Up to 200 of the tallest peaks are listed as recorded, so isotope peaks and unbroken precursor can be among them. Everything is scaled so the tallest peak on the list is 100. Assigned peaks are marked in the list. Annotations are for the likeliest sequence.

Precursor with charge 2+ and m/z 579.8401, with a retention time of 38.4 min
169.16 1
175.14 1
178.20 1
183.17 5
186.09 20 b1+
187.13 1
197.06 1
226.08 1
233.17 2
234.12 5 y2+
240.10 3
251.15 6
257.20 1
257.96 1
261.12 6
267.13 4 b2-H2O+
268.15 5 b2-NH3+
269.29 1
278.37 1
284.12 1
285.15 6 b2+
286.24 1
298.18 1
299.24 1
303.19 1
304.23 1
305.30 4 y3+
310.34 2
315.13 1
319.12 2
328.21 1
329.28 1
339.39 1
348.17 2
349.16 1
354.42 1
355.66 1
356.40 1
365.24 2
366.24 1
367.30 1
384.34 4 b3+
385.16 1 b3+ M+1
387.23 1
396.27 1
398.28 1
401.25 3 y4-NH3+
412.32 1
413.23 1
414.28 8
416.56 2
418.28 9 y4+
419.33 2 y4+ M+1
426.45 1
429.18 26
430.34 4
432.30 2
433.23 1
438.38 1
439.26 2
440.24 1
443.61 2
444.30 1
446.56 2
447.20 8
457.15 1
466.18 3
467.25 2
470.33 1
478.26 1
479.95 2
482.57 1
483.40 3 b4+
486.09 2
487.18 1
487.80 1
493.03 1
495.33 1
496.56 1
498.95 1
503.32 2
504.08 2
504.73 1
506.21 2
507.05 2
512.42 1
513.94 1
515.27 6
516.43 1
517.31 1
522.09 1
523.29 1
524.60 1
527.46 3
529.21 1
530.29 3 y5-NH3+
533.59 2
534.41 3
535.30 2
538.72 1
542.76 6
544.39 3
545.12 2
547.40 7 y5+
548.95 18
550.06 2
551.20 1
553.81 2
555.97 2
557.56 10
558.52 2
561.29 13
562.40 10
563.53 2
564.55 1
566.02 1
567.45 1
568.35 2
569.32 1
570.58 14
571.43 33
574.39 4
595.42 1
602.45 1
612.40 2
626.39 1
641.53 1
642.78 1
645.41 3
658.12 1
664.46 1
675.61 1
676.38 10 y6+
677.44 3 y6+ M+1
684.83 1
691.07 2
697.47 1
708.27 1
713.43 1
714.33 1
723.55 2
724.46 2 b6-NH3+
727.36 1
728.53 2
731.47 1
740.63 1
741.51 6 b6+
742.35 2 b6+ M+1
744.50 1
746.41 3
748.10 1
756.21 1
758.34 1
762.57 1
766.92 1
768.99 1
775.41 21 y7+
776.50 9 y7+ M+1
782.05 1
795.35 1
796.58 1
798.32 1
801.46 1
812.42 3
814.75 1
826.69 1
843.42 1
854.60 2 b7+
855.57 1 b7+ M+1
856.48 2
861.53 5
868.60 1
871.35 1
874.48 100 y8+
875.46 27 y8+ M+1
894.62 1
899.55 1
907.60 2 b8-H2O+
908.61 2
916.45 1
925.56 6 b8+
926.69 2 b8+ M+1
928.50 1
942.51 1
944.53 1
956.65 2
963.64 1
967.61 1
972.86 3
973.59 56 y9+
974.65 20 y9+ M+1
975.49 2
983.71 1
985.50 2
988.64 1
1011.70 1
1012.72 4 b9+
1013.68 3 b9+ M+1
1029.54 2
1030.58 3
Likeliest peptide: (+57.02)-KVVVEEIASK
Chance of being right: 0.80
Next best: K(+57.02)VVVEEIASK - 0.10
The peaks do not settle the modification site.
Source protein: Large ribosomal subunit protein uL10 (rplJ, P42923)
Protein positions: 9-18

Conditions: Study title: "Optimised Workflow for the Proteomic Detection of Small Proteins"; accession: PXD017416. Species: Bacillus subtilis subsp. subtilis str. 168. Experimental condition: strain: 168 trp+; material: cells; extract: trypsin digest; method: LTQ Orbitrap Elite, CID. The digestion used trypsin. Which fragmentation method? CID. Fragment tolerance: 0.5 m/z.